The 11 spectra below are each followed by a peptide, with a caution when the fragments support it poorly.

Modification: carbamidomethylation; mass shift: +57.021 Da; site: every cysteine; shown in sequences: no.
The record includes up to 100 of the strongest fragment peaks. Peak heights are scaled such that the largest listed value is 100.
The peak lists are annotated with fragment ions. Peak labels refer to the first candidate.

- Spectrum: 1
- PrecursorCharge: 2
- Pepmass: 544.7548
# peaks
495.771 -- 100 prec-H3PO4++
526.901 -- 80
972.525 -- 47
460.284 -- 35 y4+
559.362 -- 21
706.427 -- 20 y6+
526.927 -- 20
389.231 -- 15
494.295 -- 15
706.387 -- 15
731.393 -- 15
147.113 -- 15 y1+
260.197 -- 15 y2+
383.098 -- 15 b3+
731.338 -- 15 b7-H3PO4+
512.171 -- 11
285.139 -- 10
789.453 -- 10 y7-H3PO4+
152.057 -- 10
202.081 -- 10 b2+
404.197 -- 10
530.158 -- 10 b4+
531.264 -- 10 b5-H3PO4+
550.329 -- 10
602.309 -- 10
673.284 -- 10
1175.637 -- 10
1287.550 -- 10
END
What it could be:
1) SNT(+79.97)FVAELK, likely
2) S(+79.97)NTFVAELK, unlikely
The site of the modification is ambiguous.

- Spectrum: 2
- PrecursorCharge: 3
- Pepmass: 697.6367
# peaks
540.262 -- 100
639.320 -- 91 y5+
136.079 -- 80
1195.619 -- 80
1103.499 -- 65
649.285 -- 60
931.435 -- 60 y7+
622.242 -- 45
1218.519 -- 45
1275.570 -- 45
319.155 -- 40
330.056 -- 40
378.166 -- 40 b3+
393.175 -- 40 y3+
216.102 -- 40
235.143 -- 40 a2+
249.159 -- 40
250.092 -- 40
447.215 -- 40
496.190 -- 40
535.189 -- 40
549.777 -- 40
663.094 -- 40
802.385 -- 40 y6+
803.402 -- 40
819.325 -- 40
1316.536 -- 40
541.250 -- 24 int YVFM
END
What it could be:
1) YVDFSYVDGNEYVFMDK, probable

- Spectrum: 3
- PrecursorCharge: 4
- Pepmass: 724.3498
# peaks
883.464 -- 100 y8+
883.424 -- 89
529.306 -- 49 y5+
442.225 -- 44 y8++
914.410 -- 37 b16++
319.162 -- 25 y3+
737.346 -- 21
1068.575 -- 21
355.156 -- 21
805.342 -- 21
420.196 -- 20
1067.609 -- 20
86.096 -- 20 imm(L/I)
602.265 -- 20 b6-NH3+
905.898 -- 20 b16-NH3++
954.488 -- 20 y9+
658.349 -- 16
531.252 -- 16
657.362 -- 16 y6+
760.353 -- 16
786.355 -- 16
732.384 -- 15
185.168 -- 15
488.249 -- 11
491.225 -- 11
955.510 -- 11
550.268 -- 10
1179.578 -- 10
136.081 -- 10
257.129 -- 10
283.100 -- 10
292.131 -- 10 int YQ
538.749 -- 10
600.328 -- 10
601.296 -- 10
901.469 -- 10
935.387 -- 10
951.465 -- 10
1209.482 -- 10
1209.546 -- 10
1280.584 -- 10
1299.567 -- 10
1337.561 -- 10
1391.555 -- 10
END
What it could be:
1) QAYGQALAM(+15.99)YHGQTYQIAPEQPLGDK, possible

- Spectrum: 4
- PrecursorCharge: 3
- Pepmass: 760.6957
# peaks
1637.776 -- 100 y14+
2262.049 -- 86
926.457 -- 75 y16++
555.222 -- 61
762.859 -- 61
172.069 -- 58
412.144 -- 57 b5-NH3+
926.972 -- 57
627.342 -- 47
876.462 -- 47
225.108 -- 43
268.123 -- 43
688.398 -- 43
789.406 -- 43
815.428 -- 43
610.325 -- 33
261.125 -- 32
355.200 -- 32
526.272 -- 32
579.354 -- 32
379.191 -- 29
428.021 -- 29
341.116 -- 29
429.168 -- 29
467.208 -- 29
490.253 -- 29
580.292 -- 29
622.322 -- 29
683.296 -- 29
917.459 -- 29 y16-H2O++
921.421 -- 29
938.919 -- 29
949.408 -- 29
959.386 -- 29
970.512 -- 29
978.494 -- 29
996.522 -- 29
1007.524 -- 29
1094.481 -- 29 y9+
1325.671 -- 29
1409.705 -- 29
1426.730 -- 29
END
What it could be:
1) AGNGETILTSELY(+79.97)TSKTSAEK, unlikely
2) AGNGETILTSELYTS(+79.97)KTSAEK, unlikely
3) AGNGETILTSELYTSKTS(+79.97)AEK, unlikely
The site of the modification is ambiguous.

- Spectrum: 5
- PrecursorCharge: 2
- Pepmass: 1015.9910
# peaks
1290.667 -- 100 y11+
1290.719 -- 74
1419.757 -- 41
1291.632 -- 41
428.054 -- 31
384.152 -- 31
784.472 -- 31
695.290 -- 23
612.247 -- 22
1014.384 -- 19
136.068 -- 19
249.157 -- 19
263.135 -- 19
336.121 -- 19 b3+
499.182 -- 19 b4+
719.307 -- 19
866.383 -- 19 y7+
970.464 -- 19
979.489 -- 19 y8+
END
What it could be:
1) DGYYLEPTILFGQNNMR, probable

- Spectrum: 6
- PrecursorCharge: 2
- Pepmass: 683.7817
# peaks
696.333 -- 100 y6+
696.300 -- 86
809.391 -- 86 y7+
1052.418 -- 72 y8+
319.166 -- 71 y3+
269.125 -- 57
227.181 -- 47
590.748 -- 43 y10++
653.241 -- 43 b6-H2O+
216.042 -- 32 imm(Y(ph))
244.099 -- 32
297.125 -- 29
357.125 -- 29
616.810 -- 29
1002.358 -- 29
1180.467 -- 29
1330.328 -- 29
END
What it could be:
1) ADGAY(+79.97)LYDVDGK, probable

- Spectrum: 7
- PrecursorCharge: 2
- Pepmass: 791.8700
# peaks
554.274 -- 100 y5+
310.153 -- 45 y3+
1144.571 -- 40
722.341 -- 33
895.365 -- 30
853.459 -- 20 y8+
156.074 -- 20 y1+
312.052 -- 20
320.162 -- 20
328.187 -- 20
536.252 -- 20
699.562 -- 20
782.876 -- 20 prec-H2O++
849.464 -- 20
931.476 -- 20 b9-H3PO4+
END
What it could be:
1) QGITS(+79.97)YSLVPFPGH, possible
2) QGIT(+79.97)SYSLVPFPGH, unlikely
The site of the modification is ambiguous.

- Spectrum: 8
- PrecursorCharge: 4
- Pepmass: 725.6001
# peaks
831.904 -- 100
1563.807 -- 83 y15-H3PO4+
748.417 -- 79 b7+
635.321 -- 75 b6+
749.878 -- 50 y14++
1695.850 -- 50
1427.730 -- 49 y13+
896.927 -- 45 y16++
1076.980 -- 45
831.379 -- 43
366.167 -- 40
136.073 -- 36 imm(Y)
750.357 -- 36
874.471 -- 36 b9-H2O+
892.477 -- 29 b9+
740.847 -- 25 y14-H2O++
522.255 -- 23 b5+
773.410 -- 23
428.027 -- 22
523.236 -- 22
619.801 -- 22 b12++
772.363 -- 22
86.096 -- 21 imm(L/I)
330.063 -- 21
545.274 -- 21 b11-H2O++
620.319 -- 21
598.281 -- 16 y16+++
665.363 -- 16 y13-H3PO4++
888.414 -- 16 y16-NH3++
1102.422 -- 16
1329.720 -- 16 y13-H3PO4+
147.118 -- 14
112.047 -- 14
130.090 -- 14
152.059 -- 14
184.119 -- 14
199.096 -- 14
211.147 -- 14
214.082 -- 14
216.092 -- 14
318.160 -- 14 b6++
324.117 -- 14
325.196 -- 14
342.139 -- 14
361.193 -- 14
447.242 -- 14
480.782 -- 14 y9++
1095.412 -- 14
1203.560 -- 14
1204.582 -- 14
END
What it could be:
1) AANHQIIGSSQMYATAQS(+79.97)RETGIASVK, unlikely
2) AANHQIIGSSQMYATAQSRETGIAS(+79.97)VK, unlikely
3) AANHQIIGSSQMYAT(+79.97)AQSRETGIASVK, unlikely
4) AANHQIIGSSQMYATAQSRET(+79.97)GIASVK, unlikely
The site of the modification is ambiguous.

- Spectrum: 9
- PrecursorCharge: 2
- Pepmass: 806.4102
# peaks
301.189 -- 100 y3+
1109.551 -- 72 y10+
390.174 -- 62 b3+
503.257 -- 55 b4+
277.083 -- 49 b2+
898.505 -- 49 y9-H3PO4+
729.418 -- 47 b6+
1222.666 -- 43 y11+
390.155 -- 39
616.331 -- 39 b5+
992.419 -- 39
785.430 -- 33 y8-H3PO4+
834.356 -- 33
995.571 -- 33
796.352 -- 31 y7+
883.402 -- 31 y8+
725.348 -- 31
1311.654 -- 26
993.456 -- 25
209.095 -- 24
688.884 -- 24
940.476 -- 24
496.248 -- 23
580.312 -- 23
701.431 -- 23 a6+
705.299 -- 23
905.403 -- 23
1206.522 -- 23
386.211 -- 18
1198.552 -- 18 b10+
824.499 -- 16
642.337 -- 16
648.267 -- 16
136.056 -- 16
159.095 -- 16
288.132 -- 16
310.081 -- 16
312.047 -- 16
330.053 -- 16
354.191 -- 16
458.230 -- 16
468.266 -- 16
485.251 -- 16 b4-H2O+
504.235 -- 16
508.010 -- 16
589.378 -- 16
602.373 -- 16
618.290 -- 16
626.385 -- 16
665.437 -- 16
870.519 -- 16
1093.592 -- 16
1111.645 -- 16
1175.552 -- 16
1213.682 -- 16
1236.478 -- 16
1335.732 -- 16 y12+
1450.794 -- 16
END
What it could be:
1) M(+15.99)ELLLLSNS(+79.97)TLPGK, possible
2) M(+15.99)ELLLLSNST(+79.97)LPGK, unlikely
3) M(+15.99)ELLLLS(+79.97)NSTLPGK, unlikely
The site of the modification is ambiguous.

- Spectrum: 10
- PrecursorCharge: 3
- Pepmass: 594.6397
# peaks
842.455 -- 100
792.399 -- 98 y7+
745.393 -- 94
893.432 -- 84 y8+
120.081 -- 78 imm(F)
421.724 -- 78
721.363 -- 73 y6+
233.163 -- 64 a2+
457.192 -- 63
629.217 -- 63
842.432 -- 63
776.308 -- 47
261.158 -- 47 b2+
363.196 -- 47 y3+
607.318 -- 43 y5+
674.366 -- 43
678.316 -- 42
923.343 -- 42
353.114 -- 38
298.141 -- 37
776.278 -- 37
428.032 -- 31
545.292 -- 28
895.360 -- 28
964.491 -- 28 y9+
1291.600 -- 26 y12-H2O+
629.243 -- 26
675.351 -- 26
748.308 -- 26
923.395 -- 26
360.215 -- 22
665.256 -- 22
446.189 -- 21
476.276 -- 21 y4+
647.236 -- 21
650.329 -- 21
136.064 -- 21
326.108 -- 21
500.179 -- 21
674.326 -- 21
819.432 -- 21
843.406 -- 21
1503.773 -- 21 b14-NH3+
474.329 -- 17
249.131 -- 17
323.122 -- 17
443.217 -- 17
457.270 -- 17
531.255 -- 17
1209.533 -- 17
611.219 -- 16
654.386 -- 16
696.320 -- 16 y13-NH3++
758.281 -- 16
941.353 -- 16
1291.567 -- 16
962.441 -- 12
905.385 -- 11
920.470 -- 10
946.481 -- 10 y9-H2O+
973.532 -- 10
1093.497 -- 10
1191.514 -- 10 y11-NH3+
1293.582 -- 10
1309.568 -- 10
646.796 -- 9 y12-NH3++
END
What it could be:
1) FLIVTDEATANMLTDK, confident

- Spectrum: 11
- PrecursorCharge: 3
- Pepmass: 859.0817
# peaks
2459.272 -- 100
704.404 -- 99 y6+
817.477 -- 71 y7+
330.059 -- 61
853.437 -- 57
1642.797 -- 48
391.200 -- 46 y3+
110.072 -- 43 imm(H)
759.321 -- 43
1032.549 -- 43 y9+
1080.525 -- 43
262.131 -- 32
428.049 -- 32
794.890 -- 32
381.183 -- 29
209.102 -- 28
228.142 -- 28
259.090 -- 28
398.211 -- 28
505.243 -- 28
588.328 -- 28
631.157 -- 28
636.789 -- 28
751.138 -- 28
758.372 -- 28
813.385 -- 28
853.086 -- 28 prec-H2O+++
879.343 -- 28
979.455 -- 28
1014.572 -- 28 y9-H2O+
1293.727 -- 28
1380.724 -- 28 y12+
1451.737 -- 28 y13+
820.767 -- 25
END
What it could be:
1) QVS(+79.97)DGVAHIHASFNNTIVTITDR, likely
2) QVSDGVAHIHASFNNT(+79.97)IVTITDR, unlikely
The site of the modification is ambiguous.

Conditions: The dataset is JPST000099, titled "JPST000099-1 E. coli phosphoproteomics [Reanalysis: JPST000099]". Sampled organism(s): Escherichia coli. Digest: trypsin. The experiment used TripleTOF 5600 as its mass spectrometer.